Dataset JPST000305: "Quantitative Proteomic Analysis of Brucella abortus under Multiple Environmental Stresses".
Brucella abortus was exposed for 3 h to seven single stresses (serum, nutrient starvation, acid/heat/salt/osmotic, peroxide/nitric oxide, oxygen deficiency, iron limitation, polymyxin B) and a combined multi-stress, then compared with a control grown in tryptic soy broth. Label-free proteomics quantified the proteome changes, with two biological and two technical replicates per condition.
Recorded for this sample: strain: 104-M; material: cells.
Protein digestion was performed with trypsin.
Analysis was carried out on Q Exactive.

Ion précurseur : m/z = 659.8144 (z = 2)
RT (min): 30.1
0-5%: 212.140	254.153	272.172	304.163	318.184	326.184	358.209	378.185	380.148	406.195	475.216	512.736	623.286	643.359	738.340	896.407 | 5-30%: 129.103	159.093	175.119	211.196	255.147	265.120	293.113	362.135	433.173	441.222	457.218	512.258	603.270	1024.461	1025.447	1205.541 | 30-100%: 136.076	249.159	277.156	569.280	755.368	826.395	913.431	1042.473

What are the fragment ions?
175.119 → y1
304.163 → y2
441.222 → y3
512.258 → y4
569.280 → y5
755.368 → y6
378.185 → y6^2+
826.395 → y7
913.431 → y8
457.218 → y8^2+
1042.473 → y9
1205.541 → y10
603.270 → y10^2+
277.156 → b2
406.195 → b3
738.340 → y6-NH3
896.407 → y8-NH3
1024.461 → y9-H2O
1025.447 → y9-NH3
512.736 → y9-H2O^2+
475.216 → b4-H2O
249.159 → a2
265.120 → int YE-CO
293.113 → int YE
362.135 → int YES-H2O
380.148 → int YES
136.076 → imm(Y)
159.093 → imm(W)

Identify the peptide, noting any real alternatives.
IYESAWGAHER
ID confidence: 99%

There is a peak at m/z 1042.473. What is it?
m/z 1042.473 is y9: the last 9 residues (ESAWGAHER), charge 1+.

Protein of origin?
Uncharacterized protein (BruAb2_0404, Q578V1), residues 26 to 36.

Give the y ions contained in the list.
y1, y2, y3, y4, y5, y6, y7, y8, y9 and y10.

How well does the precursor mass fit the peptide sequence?
The theoretical value, m/z 659.8124, yields a relative error of +3.1 ppm.